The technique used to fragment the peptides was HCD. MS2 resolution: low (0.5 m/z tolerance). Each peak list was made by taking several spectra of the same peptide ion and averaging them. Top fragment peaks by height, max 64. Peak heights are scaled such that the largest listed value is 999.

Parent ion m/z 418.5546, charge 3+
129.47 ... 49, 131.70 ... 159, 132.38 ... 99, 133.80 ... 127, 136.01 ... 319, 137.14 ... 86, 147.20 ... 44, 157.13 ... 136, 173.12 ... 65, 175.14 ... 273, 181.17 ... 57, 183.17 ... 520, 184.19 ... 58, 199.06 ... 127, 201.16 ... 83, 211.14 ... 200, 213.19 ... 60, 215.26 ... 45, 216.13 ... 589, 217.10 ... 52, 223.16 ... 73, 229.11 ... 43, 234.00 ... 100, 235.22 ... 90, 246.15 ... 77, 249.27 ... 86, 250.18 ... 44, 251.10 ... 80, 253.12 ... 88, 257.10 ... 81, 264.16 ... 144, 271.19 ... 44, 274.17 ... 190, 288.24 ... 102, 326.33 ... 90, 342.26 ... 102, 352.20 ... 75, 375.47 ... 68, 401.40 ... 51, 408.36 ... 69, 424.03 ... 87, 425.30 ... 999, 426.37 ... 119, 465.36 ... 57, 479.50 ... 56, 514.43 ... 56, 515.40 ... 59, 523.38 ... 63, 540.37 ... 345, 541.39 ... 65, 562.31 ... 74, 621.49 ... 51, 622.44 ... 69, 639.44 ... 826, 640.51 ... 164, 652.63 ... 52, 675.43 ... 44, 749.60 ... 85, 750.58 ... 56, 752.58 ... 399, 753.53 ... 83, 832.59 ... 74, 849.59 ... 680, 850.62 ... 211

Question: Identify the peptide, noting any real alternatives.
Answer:
  LC[Carbamidomethyl]MPIVDHIR: near certain

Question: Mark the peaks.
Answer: 175.14 y1, 288.24 y2, 425.30 y3, 540.37 y4, 639.44 y5, 752.58 y6, 849.59 y7, 274.17 b2, 157.13 y1-H2O, 408.36 y3-NH3, 523.38 y4-NH3, 246.15 a2, 426.37 y3 iso1, 541.39 y4 iso1, 640.51 y5 iso1, 753.53 y6 iso1, 850.62 y7 iso1

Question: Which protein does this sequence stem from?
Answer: 15-cis-phytoene desaturase, chloroplastic/chromoplastic (PDS1, P49086), residues 313 to 322.

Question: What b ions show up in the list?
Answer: b2.